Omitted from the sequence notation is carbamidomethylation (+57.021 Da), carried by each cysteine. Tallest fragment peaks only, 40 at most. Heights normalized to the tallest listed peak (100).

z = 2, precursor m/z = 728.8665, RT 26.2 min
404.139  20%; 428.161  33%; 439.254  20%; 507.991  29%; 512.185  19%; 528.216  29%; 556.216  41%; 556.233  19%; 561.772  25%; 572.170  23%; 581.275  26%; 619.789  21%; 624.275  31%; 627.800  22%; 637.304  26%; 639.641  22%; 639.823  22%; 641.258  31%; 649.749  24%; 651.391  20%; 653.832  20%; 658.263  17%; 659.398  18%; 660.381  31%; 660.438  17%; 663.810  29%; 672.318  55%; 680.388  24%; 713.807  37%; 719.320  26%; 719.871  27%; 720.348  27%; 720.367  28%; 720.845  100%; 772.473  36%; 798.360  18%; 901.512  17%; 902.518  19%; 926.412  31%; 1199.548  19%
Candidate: LAY(ph)QELQIDRK
Match confidence: 0.99
Modified residues: phosphorylation on Y3 | Calculated mass: 1455.7123 Da | Mass error: +4.2 ppm | Matched intensity: 33% | Source protein: ADP-ribosylation factor GTPase-activating protein 2 (ARFGAP2, Q8N6H7) | Protein's organism: Homo sapiens
Marked peaks:
428.161 b3
556.216 b4
627.800 y9-H2O(2+)
663.810 y10-NH3(2+)
672.318 y10(2+)
719.871 parent-H2O(2+)
720.348 parent-NH3(2+)
720.367 parent-H2O(2+) isotope
772.473 y6
901.512 y7
902.518 y7 isotope
926.412 b7

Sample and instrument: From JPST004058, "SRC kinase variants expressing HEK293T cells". Biological source: Homo sapiens. Experimental condition: strain: HEK293T; material: cell lysate; extract: TiO2 phosphopeptide enrichment. The proteins had been digested by trypsin.